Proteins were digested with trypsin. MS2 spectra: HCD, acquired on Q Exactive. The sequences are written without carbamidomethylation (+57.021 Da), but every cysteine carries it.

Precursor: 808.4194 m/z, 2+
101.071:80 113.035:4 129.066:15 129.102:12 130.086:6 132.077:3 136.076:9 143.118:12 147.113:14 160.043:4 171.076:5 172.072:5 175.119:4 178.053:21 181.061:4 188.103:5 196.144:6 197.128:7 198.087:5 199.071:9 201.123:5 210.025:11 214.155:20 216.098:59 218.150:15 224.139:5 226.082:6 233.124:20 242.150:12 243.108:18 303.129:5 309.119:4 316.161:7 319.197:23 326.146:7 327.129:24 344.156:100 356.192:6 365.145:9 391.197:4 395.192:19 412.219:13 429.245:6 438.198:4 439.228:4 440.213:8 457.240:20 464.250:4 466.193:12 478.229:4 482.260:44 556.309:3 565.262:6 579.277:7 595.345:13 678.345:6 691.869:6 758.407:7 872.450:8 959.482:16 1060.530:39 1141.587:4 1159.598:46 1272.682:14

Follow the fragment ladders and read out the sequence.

Precursor (2+) at m/z 808.4194: neutral mass 1614.824 Da.

y series, C-terminal residue first, counted from water plus a proton (19.018):
y1 147.113: +128.095 = K
y2 218.150: +71.037 = A
y3 319.197: +101.047 = T
y4 482.260: +163.063 = Y
y5 595.345: +113.085 = L/I
y6 758.407: +163.062 = Y
y7 872.450: +114.043 = N
y8 959.482: +87.032 = S
y9 1060.530: +101.048 = T
y10 1159.598: +99.068 = V
y11 1272.682: +113.084 = L/I
The gap from the last y ion to the whole peptide (MH+) is 343.15, which corresponds to a stretch of undetermined residues

b series from the N-terminal end, starting value H+ (1.007):
b2 216.098: +215.091 = perhaps N + T, or Q + S (order unknown)
b3 344.156: +128.058 = Q
b4 457.240: +113.084 = L/I
b5 556.309: +99.069 = V

Sequence with mass gaps: <gap 215.091>QLVTSNYLYTAK. I and L are not distinguished.

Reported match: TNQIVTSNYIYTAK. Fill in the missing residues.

TN accounts for the 215.091 gap (calc. 215.091).
Whole peptide: calculated 1614.825 Da, measured 1614.824.

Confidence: 99%
Assignments: b3 = 344.156 | immonium Q = 101.071 | b2 = 216.098 | y10 = 1159.598 | y4 = 482.260 | y9 = 1060.530 | b3-NH3 = 327.129 | y3 = 319.197 | internal-QI-CO = 214.155 | b4 = 457.240 | internal-NQ = 243.108 | y8 = 959.482 | y2 = 218.150 | y1 = 147.113 | y11 = 1272.682 | y5 = 595.345 | y1-H2O = 129.102 | internal-QI = 242.150 | internal-TSNY = 466.193 | b2-NH3 = 199.071 | immonium Y = 136.076 | internal-SNY = 365.145 | b4-NH3 = 440.213 | y7 = 872.450 | b3-H2O = 326.146 | a3 = 316.161 | y6 = 758.407 | y1-NH3 = 130.086 | a4 = 429.245 | y12-H2O(2+) = 691.869 | internal-NQI = 356.192 | a2 = 188.103 | b2-H2O = 198.087 | y2-NH3 = 201.123 | internal-TSN = 303.129 | internal-NYI = 391.197 | y4-H2O = 464.250 | internal-SNYI = 478.229 | y10-H2O = 1141.587 | b4-H2O = 439.228 | b5 = 556.309